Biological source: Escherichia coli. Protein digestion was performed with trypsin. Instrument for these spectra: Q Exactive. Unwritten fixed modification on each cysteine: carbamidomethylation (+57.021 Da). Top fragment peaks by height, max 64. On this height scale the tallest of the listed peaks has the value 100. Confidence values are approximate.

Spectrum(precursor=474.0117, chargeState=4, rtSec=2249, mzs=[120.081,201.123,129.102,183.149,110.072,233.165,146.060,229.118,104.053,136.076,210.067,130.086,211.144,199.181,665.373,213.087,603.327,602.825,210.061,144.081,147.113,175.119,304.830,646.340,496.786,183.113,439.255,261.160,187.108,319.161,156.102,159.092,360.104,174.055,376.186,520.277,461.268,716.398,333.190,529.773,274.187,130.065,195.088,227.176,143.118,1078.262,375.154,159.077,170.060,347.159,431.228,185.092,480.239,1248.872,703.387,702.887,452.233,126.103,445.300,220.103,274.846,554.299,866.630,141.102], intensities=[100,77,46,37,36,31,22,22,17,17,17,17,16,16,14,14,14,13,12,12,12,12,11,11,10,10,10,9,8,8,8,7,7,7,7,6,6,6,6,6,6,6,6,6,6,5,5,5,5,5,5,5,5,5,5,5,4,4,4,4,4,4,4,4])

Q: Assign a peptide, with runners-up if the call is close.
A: {"DIFLLSPDAGAKPGHQVK": "high"}

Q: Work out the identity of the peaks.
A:
immonium F 120.081
a2 201.123
y1-H2O 129.102
immonium H 110.072
int IF-CO 233.165
b2 229.118
y1-NH3 130.086
int LL-CO 199.181
y6 665.373
int PD 213.087
y12++ iso1 603.327
y12++ 602.825
y1 147.113
y13++ 646.340
y10++ 496.786
int IF 261.160
b3 376.186
y9++ 461.268
y6++ 333.190
int GH 195.088
int LL 227.176
y13+++ 431.228
int SP 185.092
y14++ iso1 703.387
y14++ 702.887
y11++ 554.299